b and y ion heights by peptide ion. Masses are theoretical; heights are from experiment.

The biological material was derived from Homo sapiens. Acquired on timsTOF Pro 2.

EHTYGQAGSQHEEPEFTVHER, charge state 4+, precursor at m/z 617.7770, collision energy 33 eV
267.1088	35	b2
304.1616	21	y2
358.6536	57	b6++
368.1565	26	b3
441.2205	39	y3
466.1989	29	b9++
507.7538	58	y8++
531.2198	37	b4
540.2889	75	y4
588.2413	30	b5
598.7576	24	b11++
641.3365	48	y5
663.2789	39	b12++
705.3259	25	y11++
716.2998	34	b6
727.8002	47	b13++
776.3266	26	b14++
787.3370	29	b7
788.4050	18	y6
812.8712	61	y13++
840.8479	40	b15++
841.3819	100	y14++
844.3584	32	b8
876.9005	42	y15++
914.3821	40	b16++
917.4476	42	y7
969.4405	83	y17++
1014.4401	30	b18++
1014.5003	27	y8
1050.9722	28	y18++
1059.4490	47	b10
1143.5430	5	y9
1409.6444	18	y11

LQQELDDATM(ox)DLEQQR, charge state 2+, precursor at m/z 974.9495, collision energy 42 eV
303.1775	50	y2
370.2085	22	b3
431.2361	100	y3
560.2787	54	y4
612.3351	55	b5
673.3628	77	y5
727.3621	73	b6
788.3897	43	y6
842.3890	75	b7
913.4261	23	b8
935.4251	70	y7
1036.4728	81	y8
1107.5099	32	y9
1222.5369	39	y10
1337.5638	47	y11
1450.6478	37	y12

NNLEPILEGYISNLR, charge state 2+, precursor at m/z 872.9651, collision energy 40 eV
229.0931	55	b2
342.1772	42	b3
402.2459	16	y3
471.2198	58	b4
489.2780	27	y4
602.3621	46	y5
681.3566	8	b6
765.4254	61	y6
794.4407	38	b7
822.4468	100	y7
951.4894	48	y8
980.5048	37	b9
1064.5735	54	y9
1274.7103	33	y11
1516.8369	39	y13

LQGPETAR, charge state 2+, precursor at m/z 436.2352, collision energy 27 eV
242.1499	12	b2
299.1714	24	b3
347.2037	31	y3
476.2463	14	y4
573.2991	34	y5
630.3206	100	y6
697.3516	12	b7
758.3792	27	y7

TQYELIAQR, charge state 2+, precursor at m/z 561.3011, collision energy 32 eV
230.1135	9	b2
303.1775	17	y2
374.2146	33	y3
393.1768	9	b3
487.2987	15	y4
522.2195	10	b4
600.3828	21	y5
635.3035	4	b5
729.4254	25	y6
748.3876	8	b6
892.4887	100	y7

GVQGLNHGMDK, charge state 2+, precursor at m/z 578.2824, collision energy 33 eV
262.1397	67	y2
285.1557	54	b3
342.1772	52	b4
393.1802	32	y3
450.2017	100	y4
569.3042	50	b6
587.2606	37	y5
701.3035	54	y6
706.3631	37	b7
763.3846	73	b8
814.3876	58	y7
871.4091	56	y8
894.4250	16	b9
999.4677	35	y9
1009.4520	39	b10